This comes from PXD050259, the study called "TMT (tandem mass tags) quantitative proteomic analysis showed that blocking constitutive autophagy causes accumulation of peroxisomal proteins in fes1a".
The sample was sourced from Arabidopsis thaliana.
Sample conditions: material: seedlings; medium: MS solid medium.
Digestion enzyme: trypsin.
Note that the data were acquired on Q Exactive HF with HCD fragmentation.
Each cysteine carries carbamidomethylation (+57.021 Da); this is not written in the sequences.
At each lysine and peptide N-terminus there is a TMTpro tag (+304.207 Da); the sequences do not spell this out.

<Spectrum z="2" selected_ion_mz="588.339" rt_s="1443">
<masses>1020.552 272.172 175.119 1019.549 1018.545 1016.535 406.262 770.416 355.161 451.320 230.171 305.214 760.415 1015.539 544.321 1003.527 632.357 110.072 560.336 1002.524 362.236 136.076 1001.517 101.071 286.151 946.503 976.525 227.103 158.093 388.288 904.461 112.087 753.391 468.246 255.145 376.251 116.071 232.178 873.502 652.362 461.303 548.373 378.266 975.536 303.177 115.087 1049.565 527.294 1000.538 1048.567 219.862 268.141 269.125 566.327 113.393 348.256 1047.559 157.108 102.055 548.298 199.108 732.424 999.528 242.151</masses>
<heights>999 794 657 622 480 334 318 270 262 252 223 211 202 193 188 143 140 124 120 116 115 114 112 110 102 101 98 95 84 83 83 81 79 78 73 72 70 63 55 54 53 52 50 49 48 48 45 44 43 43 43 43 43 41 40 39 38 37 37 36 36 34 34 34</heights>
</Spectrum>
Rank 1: TPEQIQR (0.50); else TPEQLQR (0.50)
Precursor neutral mass: 1174.663 Da
Interpreted peaks under the best match: 101.071 is Imm-Q, 102.055 is Imm-E, 112.087 is Imm-R-NH3, 157.108 is y1-H2O, 158.093 is y1-NH3, 175.119 is y1, 286.151 is y2-NH3, 303.177 is y2, 305.214 is tag ion, 355.161 is int PEQ, 378.266 is a1, 406.262 is b1, 468.246 is int PEQI, 527.294 is y4-NH3, 544.321 is y4, 632.357 is b3, 732.424 is a4, 753.391 is y6-NH3, 760.415 is b4, 770.416 is y6, 873.502 is b5